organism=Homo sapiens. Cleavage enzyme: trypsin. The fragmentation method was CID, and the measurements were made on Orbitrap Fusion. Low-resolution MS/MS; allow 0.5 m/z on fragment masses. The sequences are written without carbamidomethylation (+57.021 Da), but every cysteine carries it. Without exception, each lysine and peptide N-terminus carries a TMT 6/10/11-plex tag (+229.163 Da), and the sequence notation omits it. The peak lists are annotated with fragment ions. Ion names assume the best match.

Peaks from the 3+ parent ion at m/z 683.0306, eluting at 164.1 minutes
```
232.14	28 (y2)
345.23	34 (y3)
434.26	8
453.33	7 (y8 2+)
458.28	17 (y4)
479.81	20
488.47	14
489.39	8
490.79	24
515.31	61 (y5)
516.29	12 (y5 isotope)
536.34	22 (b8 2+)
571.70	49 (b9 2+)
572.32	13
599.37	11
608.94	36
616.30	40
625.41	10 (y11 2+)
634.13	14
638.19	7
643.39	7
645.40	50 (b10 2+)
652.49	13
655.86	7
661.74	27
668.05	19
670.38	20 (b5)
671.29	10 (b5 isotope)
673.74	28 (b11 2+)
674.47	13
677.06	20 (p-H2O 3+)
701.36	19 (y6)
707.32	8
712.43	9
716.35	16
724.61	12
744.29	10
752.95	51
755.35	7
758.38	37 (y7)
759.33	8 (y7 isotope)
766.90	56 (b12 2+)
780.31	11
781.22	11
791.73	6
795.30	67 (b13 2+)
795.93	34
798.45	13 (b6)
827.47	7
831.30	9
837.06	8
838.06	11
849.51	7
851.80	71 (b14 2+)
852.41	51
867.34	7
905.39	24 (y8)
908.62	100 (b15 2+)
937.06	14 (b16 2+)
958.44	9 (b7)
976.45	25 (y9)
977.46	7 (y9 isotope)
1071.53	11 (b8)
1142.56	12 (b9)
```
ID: LGNGVQCLAM[Oxidation]GWGLLGR (confidence 0.99)
PTMs: oxidation on M10 | Formula: C86[13C]4H148N25[15N]O24S2 | Calculated monoisotopic mass: 2046.0706 Da | Intensity explained: 60% | Backbone bonds with an ion: 12 of 16 | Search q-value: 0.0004 | Protein match: Neutrophil elastase (ELANE, P08246) | Protein's organism: Homo sapiens